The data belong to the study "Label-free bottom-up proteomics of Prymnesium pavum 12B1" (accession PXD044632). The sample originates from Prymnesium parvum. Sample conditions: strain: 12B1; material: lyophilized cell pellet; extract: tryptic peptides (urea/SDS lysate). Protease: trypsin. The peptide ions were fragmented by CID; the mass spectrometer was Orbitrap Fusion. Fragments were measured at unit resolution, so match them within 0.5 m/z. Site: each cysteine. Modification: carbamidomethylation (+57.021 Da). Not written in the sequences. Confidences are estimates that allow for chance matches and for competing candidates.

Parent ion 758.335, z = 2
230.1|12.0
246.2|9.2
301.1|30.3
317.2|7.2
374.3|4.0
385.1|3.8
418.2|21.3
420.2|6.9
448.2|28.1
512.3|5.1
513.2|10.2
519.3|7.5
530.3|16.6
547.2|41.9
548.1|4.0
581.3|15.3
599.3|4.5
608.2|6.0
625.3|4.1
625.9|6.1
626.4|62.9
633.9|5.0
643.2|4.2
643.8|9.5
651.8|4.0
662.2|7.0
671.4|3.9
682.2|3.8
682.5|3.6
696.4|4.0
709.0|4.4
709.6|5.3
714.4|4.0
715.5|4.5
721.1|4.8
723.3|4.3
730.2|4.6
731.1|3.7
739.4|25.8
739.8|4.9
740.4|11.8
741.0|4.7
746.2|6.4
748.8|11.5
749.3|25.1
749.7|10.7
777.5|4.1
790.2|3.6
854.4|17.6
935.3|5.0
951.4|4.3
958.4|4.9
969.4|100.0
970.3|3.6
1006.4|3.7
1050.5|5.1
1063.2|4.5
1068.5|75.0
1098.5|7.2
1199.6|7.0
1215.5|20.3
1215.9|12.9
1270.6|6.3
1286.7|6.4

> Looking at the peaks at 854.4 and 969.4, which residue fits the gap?
The observed gap, 115.0, agrees with the residue mass of aspartate (D), 115.0.

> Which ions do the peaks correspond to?
- 246.2: y2
- 317.2: y3
- 418.2: y4
- 581.3: y5
- 682.5: y6
- 739.4: y7
- 854.4: y8
- 969.4: y9
- 1068.5: y10
- 1215.5: y11
- 1286.7: y12
- 643.8: y12^2
- 230.1: b2
- 301.1: b3
- 448.2: b4
- 547.2: b5
- 662.2: b6
- 935.3: b9
- 1098.5: b10
- 1199.6: b11
- 1270.6: b12
- 951.4: y9-18
- 1050.5: y10-18
- 530.3: b5-17
- 420.2: a4
- 519.3: a5
- 548.1: b5+i
- 970.3: y9+i

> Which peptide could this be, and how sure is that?
#1 DNAFVDDGTYTAAR | 99%